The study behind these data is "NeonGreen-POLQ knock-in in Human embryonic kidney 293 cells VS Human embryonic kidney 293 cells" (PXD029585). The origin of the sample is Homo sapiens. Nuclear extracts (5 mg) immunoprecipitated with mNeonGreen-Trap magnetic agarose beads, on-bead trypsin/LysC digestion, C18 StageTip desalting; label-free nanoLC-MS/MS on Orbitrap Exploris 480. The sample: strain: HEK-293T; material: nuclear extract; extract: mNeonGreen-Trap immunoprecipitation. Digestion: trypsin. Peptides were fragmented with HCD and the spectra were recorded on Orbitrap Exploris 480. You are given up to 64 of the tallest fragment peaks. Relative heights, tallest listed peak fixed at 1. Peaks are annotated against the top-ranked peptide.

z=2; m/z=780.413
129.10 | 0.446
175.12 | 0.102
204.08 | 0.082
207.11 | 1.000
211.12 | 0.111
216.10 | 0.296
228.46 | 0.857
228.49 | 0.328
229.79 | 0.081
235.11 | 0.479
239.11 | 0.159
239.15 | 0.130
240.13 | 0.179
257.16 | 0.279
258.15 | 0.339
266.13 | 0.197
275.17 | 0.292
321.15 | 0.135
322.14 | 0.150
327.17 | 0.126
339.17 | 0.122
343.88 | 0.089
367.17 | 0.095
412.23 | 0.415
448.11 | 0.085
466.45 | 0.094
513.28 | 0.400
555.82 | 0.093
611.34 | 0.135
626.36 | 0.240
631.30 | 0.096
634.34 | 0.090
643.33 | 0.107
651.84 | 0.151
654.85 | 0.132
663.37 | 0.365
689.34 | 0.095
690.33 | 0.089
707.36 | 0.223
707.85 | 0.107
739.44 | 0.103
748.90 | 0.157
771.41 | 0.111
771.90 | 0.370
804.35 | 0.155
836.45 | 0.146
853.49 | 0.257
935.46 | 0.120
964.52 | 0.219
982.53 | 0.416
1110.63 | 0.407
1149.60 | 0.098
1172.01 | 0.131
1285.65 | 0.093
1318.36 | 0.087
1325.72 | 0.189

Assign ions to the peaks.
275.17 y2 +QK, 412.23 y3 +H, 513.28 y4 +T, 626.36 y5 +L, 739.44 y6 +L, 853.49 y7 +N, 982.53 y8 +E, 1110.63 y9 +K, 555.82 y9++, 1325.72 y11 +SQ, 663.37 y11++, 235.11 b2 +SF, 322.14 b3 +S, 1285.65 b11, 643.33 b11++, 707.36 b12++ +Q, 129.10 y1-H2O, 257.16 y2-H2O, 258.15 y2-NH3, 836.45 y7-NH3, 964.52 y8-H2O, 611.34 y10-NH3++, 654.85 y11-NH3++, 689.34 b6-H2O, 804.35 b7-NH3, 207.11 a2, 771.41 parent-H2O++, 771.90 parent-NH3++, 211.12 int TH-CO, 216.10 int SQ, 239.11 int TH, 266.13 int HQ, 367.17 int THQ

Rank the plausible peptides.
SFSQKENLLTHQK
Match confidence: confident, 99%

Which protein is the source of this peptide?
Zinc finger protein OZF (ZNF146, Q15072), residues 80 to 92.

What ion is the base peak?
That peak, m/z 207.11, is a2: the first 2 residues (SF), charge 1+, minus CO.

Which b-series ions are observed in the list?
b2, b3, b11 and b12.

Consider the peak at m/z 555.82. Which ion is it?
The peak at m/z 555.82 belongs to y9++, i.e. the last 9 residues (KENLLTHQK), charge 2+.